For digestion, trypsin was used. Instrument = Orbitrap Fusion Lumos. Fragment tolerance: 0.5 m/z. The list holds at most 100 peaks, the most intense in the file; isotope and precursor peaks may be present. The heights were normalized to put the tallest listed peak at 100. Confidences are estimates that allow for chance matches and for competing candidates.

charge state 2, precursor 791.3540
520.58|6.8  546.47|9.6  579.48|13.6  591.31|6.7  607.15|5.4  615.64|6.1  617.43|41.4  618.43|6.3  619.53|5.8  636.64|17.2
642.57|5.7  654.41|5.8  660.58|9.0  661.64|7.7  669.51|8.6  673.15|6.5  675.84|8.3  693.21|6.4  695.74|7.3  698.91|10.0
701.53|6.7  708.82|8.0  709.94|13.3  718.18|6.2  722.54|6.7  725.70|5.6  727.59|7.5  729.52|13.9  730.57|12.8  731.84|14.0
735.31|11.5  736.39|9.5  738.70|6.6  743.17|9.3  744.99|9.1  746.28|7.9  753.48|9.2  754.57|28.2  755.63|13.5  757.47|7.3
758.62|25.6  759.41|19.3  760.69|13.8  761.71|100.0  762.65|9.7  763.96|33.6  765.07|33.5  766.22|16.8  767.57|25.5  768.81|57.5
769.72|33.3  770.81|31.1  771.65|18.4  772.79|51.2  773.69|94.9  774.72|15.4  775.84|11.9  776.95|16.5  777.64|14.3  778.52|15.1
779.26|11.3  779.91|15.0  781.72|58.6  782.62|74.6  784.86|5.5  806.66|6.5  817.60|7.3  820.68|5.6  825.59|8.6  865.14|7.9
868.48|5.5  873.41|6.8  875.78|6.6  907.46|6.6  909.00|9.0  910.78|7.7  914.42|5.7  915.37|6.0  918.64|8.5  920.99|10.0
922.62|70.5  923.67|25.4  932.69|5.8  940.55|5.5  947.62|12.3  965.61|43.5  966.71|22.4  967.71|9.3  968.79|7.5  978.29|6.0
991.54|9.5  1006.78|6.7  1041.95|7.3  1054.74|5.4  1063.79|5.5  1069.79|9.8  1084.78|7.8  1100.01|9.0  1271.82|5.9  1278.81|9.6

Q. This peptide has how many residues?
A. 13 amino acid residues.

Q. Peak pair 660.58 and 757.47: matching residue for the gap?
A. The gap equals 96.89 and corresponds to proline (P), which has a residue mass of 97.05.

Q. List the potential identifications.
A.
1. FYSDFPAHPSEER (confidence 0.99)

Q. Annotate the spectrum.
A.
m/z 520.58: y4
m/z 617.43: y5
m/z 754.57: y6
m/z 825.59: y7
m/z 922.62: y8
m/z 1069.79: y9
m/z 1271.82: y11
m/z 636.64: y11++
m/z 660.58: b5
m/z 757.47: b6
m/z 965.61: b8
m/z 1278.81: b11
m/z 947.62: b8-H2O
m/z 782.62: p-H2O++
m/z 618.43: y5 isotope
m/z 755.63: y6 isotope
m/z 923.67: y8 isotope
m/z 966.71: b8 isotope

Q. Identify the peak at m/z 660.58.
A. The peak at m/z 660.58 belongs to b5, i.e. the first 5 residues (FYSDF), charge 1+.

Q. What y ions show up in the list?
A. y4, y5, y6, y7, y8, y9 and y11.